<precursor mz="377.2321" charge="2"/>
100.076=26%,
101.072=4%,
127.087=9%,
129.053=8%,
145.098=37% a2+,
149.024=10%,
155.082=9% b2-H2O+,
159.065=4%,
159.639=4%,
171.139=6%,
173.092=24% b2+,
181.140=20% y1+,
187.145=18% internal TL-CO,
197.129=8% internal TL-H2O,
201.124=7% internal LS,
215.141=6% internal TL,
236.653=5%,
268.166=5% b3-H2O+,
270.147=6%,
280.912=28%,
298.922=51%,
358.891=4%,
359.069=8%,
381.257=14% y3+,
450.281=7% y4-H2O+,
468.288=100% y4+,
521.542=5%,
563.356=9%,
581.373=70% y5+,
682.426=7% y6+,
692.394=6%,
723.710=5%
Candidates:
#1 ATLSSIR(+6.02), 0.99
Precursor error: +1.1 ppm | Intensity explained: 62% | From protein: Large ribosomal subunit protein eL28 (RPL28, P46779) | Species: Homo sapiens | Measured neutral mass: 752.450 Da | Order not fixed by the main ion series: S5-I6

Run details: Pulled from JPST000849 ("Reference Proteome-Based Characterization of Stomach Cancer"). Sample source (organism): Homo sapiens. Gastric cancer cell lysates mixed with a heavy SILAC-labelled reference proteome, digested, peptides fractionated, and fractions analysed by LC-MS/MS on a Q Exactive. Sample conditions: strain: SNU-5; material: cells; health: stomach cancer; fraction: fraction 7. The proteins were cleaved with trypsin. Acquired on Q Exactive with HCD.